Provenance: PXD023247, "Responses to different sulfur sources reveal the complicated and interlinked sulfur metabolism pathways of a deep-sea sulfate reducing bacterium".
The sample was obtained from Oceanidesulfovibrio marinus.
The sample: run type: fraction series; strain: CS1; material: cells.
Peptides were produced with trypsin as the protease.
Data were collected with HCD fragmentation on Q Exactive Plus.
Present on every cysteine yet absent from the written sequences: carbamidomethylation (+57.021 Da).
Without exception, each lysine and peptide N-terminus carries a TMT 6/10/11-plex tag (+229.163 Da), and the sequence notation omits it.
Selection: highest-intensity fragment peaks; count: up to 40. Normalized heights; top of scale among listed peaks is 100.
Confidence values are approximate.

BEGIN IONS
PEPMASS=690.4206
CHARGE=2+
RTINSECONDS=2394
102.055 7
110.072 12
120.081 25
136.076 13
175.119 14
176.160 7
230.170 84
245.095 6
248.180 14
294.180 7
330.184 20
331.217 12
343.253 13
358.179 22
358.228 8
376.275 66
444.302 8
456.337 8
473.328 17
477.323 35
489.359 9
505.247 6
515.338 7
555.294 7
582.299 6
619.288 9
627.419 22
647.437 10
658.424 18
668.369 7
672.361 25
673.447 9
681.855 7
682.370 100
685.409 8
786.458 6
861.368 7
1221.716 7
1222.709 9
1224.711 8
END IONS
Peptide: TLAASW[+31.9898]LK (low)
Labelled peaks: 230.170 [tag ion]; 331.217 [b1]; 376.275 [y1]; 444.302 [b2]; 489.359 [y2]; 515.338 [b3]